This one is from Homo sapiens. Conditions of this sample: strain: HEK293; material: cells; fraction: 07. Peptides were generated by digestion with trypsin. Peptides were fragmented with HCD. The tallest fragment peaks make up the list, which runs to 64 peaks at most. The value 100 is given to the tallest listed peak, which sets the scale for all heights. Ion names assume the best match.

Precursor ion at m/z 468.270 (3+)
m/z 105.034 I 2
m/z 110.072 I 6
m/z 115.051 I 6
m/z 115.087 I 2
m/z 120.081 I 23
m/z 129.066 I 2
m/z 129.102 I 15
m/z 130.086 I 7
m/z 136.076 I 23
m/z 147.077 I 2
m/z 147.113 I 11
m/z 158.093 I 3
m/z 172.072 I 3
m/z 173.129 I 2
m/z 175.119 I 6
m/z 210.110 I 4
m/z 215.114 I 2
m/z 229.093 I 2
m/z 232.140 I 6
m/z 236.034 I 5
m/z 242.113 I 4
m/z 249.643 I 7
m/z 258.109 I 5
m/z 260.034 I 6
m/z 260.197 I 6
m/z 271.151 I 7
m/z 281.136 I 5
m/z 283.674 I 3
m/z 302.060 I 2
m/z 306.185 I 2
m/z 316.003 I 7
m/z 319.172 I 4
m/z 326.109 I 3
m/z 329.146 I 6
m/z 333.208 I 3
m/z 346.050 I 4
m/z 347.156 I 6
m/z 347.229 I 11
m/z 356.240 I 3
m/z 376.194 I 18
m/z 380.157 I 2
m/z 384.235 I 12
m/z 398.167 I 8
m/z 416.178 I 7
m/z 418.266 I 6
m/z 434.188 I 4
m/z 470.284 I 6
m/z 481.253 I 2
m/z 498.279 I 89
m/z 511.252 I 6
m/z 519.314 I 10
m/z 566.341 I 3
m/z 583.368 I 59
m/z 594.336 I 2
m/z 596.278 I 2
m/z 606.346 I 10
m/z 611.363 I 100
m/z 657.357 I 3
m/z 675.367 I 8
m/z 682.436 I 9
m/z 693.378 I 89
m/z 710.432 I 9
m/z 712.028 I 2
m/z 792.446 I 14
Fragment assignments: 147.11 (y1), 260.20 (y2), 347.23 (y3), 418.27 (y4), 519.31 (y5), 606.35 (y6), 693.38 (y7), 792.45 (y8), 271.15 (b2), 384.24 (b3), 498.28 (b4), 249.64 (b4^2+), 611.36 (b5), 306.19 (b5^2+), 710.43 (b6), 129.10 (y1-H2O), 130.09 (y1-NH3), 675.37 (y7-H2O), 481.25 (b4-NH3), 594.34 (b5-NH3), 356.24 (a3), 470.28 (a4), 583.37 (a5), 682.44 (a6), 347.16 (internal SSTA)
ID: RNLNLVSSTASIK
P(correct): 0.90
Formula: C59H107N19O20
Intensity explained: 71%
Cleavages seen: 11 of 12
Protein match: Rho GTPase-activating protein 35 (ARHGAP35, Q9NRY4)
Residues: 763-775
Neutral mass: 1401.788 Da
Order taken from the database: R1-N2